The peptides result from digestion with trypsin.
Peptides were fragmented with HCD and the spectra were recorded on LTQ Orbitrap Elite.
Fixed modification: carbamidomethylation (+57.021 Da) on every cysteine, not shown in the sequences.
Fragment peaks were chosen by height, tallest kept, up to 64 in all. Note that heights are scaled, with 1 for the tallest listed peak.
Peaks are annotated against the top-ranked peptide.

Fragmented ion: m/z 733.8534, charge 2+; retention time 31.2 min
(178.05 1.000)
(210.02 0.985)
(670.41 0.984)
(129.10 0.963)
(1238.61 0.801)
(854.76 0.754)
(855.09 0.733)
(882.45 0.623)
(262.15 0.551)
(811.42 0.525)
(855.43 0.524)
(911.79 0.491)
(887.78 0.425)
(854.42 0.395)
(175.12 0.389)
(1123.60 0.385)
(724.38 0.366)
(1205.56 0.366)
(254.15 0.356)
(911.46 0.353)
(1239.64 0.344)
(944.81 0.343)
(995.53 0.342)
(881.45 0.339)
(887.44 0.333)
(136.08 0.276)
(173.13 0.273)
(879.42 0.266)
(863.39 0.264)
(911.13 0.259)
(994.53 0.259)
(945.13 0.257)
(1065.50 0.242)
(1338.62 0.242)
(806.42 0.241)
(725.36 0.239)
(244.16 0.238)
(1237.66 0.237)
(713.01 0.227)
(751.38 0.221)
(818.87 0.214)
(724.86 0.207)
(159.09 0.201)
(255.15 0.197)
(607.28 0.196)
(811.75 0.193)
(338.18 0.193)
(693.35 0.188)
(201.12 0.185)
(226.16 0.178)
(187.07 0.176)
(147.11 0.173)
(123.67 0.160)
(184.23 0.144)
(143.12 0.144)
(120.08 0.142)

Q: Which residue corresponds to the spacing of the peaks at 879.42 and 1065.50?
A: The observed gap, 186.08, agrees with the residue mass of tryptophan (W), 186.08.

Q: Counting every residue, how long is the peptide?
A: 12 residues in total.

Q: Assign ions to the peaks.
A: y1 +R (175.12), y2 +S (262.15), y6 (751.38), y7 +Q (879.42), y8 +W (1065.50), y11 +GDT (1338.62), b7 (863.39), b10 +VQD (1205.56), p-H2O++ (724.86), immonium F (120.08), immonium W (159.09), p-H2O++ isotope (725.36)

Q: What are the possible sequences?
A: KGDTWQFVQDSR (firm)

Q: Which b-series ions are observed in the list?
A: b7 and b10.